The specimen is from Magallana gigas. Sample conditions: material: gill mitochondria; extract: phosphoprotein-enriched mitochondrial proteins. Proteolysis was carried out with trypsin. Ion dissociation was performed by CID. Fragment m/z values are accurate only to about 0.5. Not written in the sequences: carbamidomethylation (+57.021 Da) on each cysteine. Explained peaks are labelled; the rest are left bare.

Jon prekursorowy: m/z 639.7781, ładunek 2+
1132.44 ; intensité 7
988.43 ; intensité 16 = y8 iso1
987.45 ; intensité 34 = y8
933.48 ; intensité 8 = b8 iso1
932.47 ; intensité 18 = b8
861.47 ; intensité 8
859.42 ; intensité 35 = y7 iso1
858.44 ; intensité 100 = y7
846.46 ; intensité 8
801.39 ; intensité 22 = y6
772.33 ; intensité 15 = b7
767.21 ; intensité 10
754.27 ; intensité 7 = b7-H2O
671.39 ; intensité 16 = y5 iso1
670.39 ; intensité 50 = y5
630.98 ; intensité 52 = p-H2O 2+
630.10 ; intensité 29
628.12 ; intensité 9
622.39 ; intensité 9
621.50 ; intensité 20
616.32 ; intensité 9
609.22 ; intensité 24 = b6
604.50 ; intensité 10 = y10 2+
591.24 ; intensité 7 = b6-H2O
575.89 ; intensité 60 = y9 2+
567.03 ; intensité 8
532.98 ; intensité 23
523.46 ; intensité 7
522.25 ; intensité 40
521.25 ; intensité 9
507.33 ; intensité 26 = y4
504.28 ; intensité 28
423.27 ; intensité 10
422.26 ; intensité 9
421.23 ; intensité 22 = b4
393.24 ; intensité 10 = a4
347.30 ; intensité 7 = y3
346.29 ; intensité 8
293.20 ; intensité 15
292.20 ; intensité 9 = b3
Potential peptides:
- AGYEGMYCTVK	very strong, 99%
Mods: only the fixed ones
Calculated monoisotopic mass: 1277.5420 Da
Explained intensity: 67%
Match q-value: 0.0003
Order taken from the database: T9-K11